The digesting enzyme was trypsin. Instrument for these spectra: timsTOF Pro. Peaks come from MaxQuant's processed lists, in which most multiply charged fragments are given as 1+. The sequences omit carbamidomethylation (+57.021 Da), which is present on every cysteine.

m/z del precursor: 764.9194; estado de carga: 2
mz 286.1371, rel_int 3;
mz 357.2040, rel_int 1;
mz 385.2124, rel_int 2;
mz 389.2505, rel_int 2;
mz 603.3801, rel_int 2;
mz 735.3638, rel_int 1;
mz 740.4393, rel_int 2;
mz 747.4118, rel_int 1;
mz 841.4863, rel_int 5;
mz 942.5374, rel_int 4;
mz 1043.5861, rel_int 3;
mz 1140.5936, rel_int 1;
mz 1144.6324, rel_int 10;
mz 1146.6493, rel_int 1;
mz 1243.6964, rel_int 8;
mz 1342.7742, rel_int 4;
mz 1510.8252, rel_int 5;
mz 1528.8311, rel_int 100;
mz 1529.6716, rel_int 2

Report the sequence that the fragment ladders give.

Precursor m/z 764.9194, charge 2+, neutral mass 1527.824 Da.

y series, C-terminal end first, starting from the mass of water plus a proton (19.018):
y(n) 389.2505: +370.2327 = an unassigned stretch
y(n) 603.3801: +214.1296 = a gap that fits L/I + T (order open)
y(n) 740.4393: +137.0592 = H
y(n) 841.4863: +101.0470 = T
y(n) 942.5374: +101.0511 = T
y(n) 1043.5861: +101.0487 = T
y(n) 1144.6324: +101.0463 = T
y(n) 1243.6964: +99.0640 = V
y(n) 1342.7742: +99.0778 = V
Final y -> MH+: 186.06 = a gap that fits A + D, or E + G (order open)

b series, N-terminal residue first, counted from a proton (1.007):
b(n) 286.1371: +285.1298 = a gap that fits E + R, or V + W (order open)
b(n) 385.2124: +99.0753 = V
b(n) 1140.5936: +755.3812 = an unassigned stretch
The last b ion falls 370.23 short of MH+ minus water, which corresponds to an unassigned stretch

These steps get as far as [gap 186.06]VVTTTTH[gap 214.1296][gap 370.2327], leaving the gaps open.

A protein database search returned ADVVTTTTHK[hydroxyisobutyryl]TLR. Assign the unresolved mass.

186.06 Da is AD, whose residues add up to 186.064.
214.1296 Da is K[hydroxyisobutyryl], whose residues add up to 214.132.
370.2327 Da is TLR, whose residues add up to 370.233.
Peptide mass: 1527.826 Da (calculated).

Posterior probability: 0.90
Assignments: 1528.8311 is precursor, 1144.6324 is y9, 1243.6964 is y10, 841.4863 is y6, 942.5374 is y7, 1342.7742 is y11, 1043.5861 is y8, 286.1371 is b3, 603.3801 is y4, 385.2124 is b4, 389.2505 is y3, 740.4393 is y5, 1140.5936 is b10